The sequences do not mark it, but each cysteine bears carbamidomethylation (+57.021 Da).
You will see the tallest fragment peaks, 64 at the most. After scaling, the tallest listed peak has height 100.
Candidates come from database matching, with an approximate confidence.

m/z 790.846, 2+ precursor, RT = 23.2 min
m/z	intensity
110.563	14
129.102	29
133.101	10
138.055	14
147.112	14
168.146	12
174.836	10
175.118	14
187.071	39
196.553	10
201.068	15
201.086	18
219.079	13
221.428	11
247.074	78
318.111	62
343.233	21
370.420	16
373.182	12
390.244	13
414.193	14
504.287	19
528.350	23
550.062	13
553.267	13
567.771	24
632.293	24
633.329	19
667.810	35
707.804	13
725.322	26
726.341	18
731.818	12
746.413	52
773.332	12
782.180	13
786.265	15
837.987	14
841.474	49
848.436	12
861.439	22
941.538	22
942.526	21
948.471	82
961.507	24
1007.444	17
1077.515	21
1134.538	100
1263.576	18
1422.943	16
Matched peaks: 147.112 (y1+ +K); 390.244 (y3+ +SR); 504.287 (y4+ +N); 633.329 (y5+ +E); 746.413 (y6+ +L); 861.439 (y7+ +D); 948.471 (y8+ +S); 1077.515 (y9+ +E); 1134.538 (y10+ +G); 567.771 (y10++); 1263.576 (y11+ +E); 632.293 (y11++); 667.810 (y12++ +A); 725.322 (y13++ +D); 247.074 (b2+ +MD); 318.111 (b3+ +A); 129.102 (y1-H2O+); 219.079 (a2+); 187.071 (internal DA); 201.086 (internal AE)
Possible sequences:
* MDAEGESDLENSRK (high, 99%)
Calculated monoisotopic mass: 1579.6784 Da
Cleavages seen: 12 of 13
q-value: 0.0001
Taxon: Sparus aurata
Neutral mass: 1579.677 Da
Order not fixed by the main ion series: S12-R13

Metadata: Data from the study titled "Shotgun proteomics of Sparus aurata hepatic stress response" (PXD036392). The sample under study is from Sparus aurata. Sample details: material: liver; trial: overcrowding; time: 54 days. Proteins were digested with trypsin. Recorded on Q Exactive.